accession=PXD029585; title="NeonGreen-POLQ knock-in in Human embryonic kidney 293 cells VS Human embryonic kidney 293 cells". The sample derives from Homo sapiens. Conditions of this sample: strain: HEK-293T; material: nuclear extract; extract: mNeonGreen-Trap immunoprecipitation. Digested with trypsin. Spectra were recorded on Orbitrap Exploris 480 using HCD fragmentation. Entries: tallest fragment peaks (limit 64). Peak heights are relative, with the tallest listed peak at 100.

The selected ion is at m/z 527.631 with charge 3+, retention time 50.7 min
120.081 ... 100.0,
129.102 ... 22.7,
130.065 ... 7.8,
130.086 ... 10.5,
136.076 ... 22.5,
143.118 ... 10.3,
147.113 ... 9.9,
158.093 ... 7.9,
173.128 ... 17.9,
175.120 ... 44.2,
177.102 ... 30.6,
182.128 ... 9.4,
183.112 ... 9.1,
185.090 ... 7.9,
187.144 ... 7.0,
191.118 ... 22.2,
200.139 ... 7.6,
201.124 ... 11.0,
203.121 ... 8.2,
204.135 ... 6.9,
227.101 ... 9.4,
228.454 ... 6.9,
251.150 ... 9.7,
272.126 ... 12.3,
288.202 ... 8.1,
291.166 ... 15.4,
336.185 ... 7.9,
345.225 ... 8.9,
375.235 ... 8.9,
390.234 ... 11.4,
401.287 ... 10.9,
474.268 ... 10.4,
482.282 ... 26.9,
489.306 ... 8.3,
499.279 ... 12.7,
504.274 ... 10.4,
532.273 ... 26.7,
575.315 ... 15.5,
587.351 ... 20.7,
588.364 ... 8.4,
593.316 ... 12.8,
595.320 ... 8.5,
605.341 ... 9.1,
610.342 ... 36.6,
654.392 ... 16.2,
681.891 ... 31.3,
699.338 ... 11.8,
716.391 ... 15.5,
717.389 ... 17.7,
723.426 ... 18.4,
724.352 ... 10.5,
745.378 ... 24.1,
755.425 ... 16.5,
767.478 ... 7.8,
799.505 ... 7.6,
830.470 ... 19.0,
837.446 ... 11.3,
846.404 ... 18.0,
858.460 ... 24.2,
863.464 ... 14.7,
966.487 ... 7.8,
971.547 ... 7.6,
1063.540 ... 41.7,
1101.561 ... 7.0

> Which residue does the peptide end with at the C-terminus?
Arginine, i.e. R.

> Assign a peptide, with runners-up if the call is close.
AFSRPWLLQGHIR
Assignment confidence: 0.99

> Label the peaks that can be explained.
- 120.081: immonium F
- 175.120: y1
- 610.342: y5
- 681.891: y11++
- 482.282: y4
- 858.460: b7
- 745.378: b6
- 191.118: a2
- 830.470: a7
- 723.426: y6
- 755.425: y12++
- 593.316: y5-NH3
- 288.202: y2
- 158.093: y1-NH3
- 971.547: b8
Likely interfering peptide: QVHLTHFELEGLR (3+), giving y3 345.225, y4 474.268, y5 587.351, y6 716.391, y7 863.464, y9 1101.561